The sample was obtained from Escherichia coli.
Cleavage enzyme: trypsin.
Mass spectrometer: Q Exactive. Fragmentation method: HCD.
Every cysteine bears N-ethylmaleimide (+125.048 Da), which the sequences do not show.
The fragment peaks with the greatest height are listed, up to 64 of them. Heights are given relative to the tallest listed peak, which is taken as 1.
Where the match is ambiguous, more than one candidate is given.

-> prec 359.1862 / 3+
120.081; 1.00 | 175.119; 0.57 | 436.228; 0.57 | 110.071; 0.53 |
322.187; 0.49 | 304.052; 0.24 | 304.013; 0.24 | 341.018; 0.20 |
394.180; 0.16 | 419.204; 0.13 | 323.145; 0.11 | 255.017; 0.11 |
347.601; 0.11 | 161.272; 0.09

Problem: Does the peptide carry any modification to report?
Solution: Modifications to report: none.

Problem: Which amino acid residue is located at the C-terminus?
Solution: Arginine (R).

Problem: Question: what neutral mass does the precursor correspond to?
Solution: 1074.537 Da, from (m/z − 1.00728) × 3.

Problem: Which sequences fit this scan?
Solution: GQHAFVNFR - 99%

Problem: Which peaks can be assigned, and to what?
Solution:
m/z 110.071: imm(H)
m/z 120.081: imm(F)
m/z 175.119: y1
m/z 322.187: y2
m/z 323.145: b3
m/z 394.180: b4
m/z 419.204: y3-NH3
m/z 436.228: y3

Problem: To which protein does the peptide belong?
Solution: Protein YceI (yceI, P0A8X3), residues 31 to 39.

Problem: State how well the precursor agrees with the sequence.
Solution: Taking 359.1859 as the calculated m/z, the error equals +0.8 ppm.

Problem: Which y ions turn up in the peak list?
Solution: y1, y2 and y3.